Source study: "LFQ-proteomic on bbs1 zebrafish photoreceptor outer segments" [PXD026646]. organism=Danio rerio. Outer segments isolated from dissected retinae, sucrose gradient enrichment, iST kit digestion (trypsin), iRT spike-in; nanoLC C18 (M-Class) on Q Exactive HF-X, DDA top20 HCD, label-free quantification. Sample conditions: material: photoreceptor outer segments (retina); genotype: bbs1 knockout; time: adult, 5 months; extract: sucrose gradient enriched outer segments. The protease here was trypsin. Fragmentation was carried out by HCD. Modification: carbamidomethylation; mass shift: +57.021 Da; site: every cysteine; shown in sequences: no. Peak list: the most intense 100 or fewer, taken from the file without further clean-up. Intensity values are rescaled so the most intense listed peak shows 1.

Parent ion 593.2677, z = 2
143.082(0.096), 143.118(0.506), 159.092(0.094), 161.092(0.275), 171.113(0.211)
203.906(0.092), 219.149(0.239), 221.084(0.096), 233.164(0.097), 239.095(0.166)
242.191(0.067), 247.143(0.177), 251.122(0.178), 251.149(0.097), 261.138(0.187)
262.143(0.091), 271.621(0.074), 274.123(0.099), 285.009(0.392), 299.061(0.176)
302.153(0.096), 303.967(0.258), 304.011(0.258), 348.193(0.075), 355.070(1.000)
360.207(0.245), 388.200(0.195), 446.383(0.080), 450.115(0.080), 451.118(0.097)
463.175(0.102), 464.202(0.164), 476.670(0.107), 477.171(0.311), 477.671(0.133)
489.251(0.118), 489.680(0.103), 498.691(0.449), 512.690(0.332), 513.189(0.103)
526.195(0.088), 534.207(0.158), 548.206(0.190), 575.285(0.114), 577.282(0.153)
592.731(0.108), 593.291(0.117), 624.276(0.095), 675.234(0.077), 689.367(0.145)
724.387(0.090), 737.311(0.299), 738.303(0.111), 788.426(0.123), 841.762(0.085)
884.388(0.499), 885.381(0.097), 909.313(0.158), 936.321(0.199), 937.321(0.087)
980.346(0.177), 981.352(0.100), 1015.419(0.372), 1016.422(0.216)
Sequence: AVMFCLSDDK (near certain, 99%)
Mods: only the fixed ones; Molecular formula: C50H80N12O17S2; Calculated monoisotopic mass: 1184.5206 Da; Mass error: +0.2 ppm; Explained intensity: 22%; Backbone bonds with an ion: 5 of 9; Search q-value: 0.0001; Taxon: Danio rerio; Measured neutral mass: 1184.521 Da; Order not fixed by the main ion series: A1-V2, S7-K10
Matched peaks: 464.202 y4; 577.282 y5; 737.311 y6; 884.388 y7; 1015.419 y8; 171.113 b2; 302.153 b3; 143.118 a2; 1016.422 y8 iso1